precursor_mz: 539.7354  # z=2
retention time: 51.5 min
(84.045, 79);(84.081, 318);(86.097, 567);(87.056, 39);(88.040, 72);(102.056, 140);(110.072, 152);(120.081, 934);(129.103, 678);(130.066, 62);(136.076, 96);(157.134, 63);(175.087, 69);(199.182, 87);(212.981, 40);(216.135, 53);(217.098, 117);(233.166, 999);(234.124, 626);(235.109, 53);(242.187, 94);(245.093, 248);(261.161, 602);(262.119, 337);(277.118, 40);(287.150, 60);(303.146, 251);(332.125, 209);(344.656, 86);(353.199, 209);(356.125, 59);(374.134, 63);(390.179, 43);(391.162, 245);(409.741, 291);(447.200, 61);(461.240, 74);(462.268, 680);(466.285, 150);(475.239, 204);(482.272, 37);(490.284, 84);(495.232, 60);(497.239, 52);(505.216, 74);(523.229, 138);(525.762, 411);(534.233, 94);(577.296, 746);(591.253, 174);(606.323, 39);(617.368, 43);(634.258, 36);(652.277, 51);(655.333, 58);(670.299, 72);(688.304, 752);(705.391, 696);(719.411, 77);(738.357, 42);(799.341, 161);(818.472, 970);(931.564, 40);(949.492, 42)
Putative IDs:
1) NFEPGSGSHF (99%)
Modified residues: none | Chemical formula: C48H63N13O16 | Calculated mass: 1077.4516 Da | Precursor mass error: +4.3 ppm | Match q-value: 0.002 | Protein: Transcription factor SOX-4 (SOX4, Q06945) | Residues: 435-444 | Organism: Homo sapiens
Matched peaks: immonium E-H2O (84.045), a1 (87.056), immonium E (102.056), immonium H (110.072), immonium F (120.081), a2 (234.124), b2-NH3 (245.093), b2 (262.119), y2 (303.146), y7++ (344.656), b3-NH3 (374.134), y3 (390.179), b3 (391.162), y4 (447.200), int PGSGSH (523.229), y5 (534.233), y6 (591.253), y7-H2O (670.299), y7 (688.304), y8-H2O (799.341)

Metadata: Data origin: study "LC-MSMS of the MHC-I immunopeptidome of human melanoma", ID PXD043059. The sample was prepared from Homo sapiens. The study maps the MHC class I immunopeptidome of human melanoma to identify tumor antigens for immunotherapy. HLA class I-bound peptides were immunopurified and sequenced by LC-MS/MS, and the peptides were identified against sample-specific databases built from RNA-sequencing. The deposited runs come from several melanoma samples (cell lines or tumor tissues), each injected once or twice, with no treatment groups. Digestion: none; peptides measured without protease treatment. The data come from orbitrap.